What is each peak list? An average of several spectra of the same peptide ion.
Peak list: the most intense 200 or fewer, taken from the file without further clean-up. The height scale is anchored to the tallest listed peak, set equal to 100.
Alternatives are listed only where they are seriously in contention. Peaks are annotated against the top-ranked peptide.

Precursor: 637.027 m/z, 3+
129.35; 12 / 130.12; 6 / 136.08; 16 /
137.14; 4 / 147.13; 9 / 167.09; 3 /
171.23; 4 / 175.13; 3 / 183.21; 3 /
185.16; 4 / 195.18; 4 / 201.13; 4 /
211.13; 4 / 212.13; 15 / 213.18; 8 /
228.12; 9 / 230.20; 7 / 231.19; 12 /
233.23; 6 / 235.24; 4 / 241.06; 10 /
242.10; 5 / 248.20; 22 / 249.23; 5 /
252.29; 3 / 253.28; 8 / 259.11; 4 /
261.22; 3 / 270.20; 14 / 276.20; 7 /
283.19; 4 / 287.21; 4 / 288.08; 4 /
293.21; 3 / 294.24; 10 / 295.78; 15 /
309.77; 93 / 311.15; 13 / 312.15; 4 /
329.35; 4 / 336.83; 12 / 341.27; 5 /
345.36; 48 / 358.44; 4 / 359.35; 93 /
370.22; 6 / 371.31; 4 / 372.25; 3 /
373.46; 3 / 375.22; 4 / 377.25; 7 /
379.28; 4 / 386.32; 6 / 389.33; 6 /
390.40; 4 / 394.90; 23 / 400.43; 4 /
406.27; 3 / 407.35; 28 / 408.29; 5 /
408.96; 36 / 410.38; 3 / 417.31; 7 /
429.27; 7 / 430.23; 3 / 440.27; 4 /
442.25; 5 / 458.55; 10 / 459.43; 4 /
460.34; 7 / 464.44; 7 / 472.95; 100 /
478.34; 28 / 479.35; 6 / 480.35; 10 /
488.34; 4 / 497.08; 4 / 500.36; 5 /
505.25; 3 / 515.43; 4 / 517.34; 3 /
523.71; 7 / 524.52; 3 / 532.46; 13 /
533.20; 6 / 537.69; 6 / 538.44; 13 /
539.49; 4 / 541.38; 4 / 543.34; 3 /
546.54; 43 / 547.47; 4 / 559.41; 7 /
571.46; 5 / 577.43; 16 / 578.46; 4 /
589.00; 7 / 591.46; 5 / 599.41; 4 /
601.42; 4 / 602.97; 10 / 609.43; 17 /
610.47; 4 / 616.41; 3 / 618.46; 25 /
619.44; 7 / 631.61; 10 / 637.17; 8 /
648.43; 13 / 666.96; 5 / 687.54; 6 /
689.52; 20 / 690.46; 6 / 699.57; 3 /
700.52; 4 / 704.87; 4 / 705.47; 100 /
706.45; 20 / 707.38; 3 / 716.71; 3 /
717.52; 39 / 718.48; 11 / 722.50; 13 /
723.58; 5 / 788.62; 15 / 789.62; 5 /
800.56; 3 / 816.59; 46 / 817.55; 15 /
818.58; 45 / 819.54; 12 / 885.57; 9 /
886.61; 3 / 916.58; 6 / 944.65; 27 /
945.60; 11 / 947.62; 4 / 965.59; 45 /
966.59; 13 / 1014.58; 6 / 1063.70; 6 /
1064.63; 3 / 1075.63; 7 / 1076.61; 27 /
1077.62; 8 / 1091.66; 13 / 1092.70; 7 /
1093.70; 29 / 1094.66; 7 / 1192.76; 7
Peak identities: y1 +K = 147.13; y2 +T = 248.20; y3 +E = 377.25; y4 +T = 478.34; y5 +V = 577.43; y6 +A = 648.43; y7 +G = 705.47; y8 +L = 818.58; y9 +F = 965.59; y10 +Q = 1093.70; y11 +V = 1192.76; b2 +LR = 270.20; b3 +H = 407.35; b5 +PN = 618.46; b5++ = 309.77; b6 +V = 717.52; b6++ = 359.35; b7 +V = 816.59; b7++ = 408.96; b8 +Q = 944.65; b8++ = 472.95; b9 +F = 1091.66; b9++ = 546.54; b10++ +L = 602.97; b11++ +G = 631.61; y2-H2O = 230.20; y2-NH3 = 231.19; y4-H2O = 460.34; y5-H2O = 559.41; y10-NH3 = 1076.61; b2-H2O = 252.29; b3-H2O = 389.33; b5-NH3 = 601.42; b6-NH3 = 700.52; a6 = 689.52; a7 = 788.62; b3 iso1 = 408.29; y4 iso1 = 479.35; y5 iso1 = 578.46; b5 iso1 = 619.44; y7 iso1 = 706.45; b6 iso1 = 718.48; b7 iso1 = 817.55; y8 iso1 = 819.54; b8 iso1 = 945.60; y9 iso1 = 966.59; y10-NH3 iso1 = 1077.62; b9 iso1 = 1092.70; y10 iso1 = 1094.66
Hits:
- LRHPNVVQFLGAVTETK (prob. 99%)
PTMs: none; Intensity explained: 64%; Bonds covered: 14 of 16

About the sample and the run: The biological source of the sample is Zea mays. Ion dissociation was performed by HCD. Expect fragment mass errors of up to 0.5 m/z.